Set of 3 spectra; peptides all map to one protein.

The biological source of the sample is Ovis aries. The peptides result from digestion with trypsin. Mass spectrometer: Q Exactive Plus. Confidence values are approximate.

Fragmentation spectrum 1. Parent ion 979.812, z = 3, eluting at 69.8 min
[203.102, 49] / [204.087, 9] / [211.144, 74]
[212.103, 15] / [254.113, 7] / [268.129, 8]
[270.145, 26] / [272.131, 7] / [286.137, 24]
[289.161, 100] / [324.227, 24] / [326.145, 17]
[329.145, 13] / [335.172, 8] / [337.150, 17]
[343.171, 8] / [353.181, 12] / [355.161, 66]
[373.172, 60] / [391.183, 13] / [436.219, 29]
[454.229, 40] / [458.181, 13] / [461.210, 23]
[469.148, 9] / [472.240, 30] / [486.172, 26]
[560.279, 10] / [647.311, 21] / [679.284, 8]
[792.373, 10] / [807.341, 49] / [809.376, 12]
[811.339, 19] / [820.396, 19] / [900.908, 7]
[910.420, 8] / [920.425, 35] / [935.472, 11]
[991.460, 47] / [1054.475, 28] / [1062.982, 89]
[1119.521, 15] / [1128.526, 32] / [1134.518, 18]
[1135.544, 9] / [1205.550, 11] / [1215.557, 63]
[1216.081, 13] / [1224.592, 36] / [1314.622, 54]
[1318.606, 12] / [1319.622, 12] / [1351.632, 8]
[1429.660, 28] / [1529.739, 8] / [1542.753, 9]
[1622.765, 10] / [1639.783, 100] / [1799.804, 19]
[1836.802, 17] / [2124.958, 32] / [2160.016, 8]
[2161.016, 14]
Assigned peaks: 289.161 is y2+ +NR | 461.210 is y4+ +GD | 560.279 is y5+ +V | 647.311 is y6+ +S | 807.341 is y7+ +C[Carbamidomethyl] | 920.425 is y8+ +I | 991.460 is y9+ +A | 1128.526 is y10+ +H | 1215.557 is y11+ +S | 1314.622 is y12+ +V | 1429.660 is y13+ +D | 1639.783 is y15+ +PL | 820.396 is y15++ | 1799.804 is y16+ +C[Carbamidomethyl] | 2124.958 is y19+ +PNN | 1062.982 is y19++ | 1119.521 is y20++ +L | 1224.592 is y22++ +PL | 203.102 is b2+ +TT | 391.183 is b4+ +TS | 272.131 is y2-NH3+ | 1622.765 is y15-NH3+ | 1054.475 is y19-NH3++ | 1216.081 is y22-NH3++ | 286.137 is b3-H2O+ | 373.172 is b4-H2O+ | 472.240 is b5-H2O+ | 211.144 is int(PL) | 212.103 is int(PN) | 324.227 is int(PLL) | 326.145 is int(PNN)
Match: TTTSVPLLPNNC[Carbamidomethyl]PLDVSHAIC[Carbamidomethyl]SVGDNR
Match confidence: very strong
Also possible: -

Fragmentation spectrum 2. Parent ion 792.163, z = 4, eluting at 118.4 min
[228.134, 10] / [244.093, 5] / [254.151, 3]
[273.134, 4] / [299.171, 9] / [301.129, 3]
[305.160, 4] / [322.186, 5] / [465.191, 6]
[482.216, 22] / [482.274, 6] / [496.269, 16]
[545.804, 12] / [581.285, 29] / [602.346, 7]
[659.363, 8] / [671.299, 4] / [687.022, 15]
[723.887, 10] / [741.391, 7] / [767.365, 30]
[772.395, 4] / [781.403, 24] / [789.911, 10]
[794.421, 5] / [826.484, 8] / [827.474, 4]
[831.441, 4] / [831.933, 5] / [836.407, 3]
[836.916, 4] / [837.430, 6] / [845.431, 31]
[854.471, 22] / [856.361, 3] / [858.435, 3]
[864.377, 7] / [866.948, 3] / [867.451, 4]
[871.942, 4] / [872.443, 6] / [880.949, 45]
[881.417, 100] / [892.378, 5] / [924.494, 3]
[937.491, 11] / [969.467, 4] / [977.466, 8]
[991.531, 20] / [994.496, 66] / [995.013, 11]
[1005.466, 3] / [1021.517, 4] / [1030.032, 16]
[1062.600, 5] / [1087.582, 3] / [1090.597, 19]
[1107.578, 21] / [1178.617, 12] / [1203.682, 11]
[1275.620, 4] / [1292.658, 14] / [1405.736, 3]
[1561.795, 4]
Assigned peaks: 322.186 is y2+ +FR | 482.216 is y3+ +C[Carbamidomethyl] | 581.285 is y4+ +V | 767.365 is y5+ +W | 994.496 is y7+ +IN | 1107.578 is y8+ +L | 1178.617 is y9+ +A | 1292.658 is y10+ +N | 1405.736 is y11+ +L | 741.391 is b6+ | 854.471 is b7+ +L | 991.531 is b8+ +H | 496.269 is b8++ | 1090.597 is b9+ +V | 545.804 is b9++ | 1203.682 is b10+ +L | 602.346 is b10++ | 659.363 is b11++ +N | 723.887 is b12++ +E | 1561.795 is b13+ +D | 781.403 is b13++ | 845.431 is b14++ +Q | 880.949 is b15++ +A | 937.491 is b16++ +L | 1030.032 is b18++ +NA | 687.022 is b18+++ | 305.160 is y2-NH3+ | 465.191 is y3-NH3+ | 864.377 is y6-NH3+ | 977.466 is y7-NH3+ | 1275.620 is y10-NH3+ | 772.395 is b13-H2O++ | 836.916 is b14-NH3++ | 871.942 is b15-H2O++ | 872.443 is b15-NH3++ | 1021.517 is b18-NH3++ | 1062.600 is a9+ | 228.134 is int(NL) | 244.093 is int(EN) | 273.134 is int(NW-CO) | 299.171 is int(ALN) | 301.129 is int(NW)
Match: LLRDENLHVLNEDQALNALINWVC[Carbamidomethyl]FR
Match confidence: very strong
Also possible: -

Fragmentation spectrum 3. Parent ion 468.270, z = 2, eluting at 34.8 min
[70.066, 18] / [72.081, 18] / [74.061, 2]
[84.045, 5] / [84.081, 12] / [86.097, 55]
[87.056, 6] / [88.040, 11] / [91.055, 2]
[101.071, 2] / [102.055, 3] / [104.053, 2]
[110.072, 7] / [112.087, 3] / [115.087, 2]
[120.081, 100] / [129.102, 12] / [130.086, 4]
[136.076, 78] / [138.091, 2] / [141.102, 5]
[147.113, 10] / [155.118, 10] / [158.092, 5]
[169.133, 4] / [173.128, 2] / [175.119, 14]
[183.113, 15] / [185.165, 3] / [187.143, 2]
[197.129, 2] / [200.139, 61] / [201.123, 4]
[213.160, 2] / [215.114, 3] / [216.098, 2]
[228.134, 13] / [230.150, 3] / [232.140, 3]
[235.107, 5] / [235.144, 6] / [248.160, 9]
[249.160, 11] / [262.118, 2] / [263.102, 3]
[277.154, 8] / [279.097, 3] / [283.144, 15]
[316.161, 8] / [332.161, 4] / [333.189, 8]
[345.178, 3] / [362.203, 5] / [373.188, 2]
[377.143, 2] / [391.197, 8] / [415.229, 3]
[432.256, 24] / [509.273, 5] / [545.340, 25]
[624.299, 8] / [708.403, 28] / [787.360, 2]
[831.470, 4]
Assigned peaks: 175.119 is y1+ +R | 232.140 is y2+ +G | 333.189 is y3+ +T | 432.256 is y4+ +V | 545.340 is y5+ +I | 708.403 is y6+ +Y | 228.134 is b2+ +NL | 391.197 is b3+ +Y | 158.092 is y1-NH3+ | 215.114 is y2-NH3+ | 316.161 is y3-NH3+ | 415.229 is y4-NH3+ | 373.188 is b3-H2O+ | 87.056 is a1+ | 200.139 is a2+ | 173.128 is int(VT-CO) | 183.113 is int(VT-H2O) | 185.165 is int(IV-CO) | 201.123 is int(VT) | 213.160 is int(IV) | 249.160 is int(LY-CO) | 277.154 is int(LY) | 72.081 is imm(V) | 74.061 is imm(T) | 86.097 is imm(L/I) | 112.087 is imm(R-NH3) | 136.076 is imm(Y)
Match: NLYIVTGR
Match confidence: very strong
Also possible: -
Another precursor seems to contribute: FYDFNTK, charge 2, m/z 467.72; its peaks: 147.113 is y1+ | 248.160 is y2+ | 362.203 is y3+ | 509.273 is y4+ | 624.299 is y5+ | 787.360 is y6+

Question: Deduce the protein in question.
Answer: Calicin (JEQ12_009030, A0A6P7DQ58).

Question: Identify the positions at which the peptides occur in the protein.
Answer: LLRDENLHVLNEDQALNALINWVCFR (183-208), NLYIVTGR (425-432), TTTSVPLLPNNCPLDVSHAICSVGDNR (500-526).

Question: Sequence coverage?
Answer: 10% (61 of 588 residues).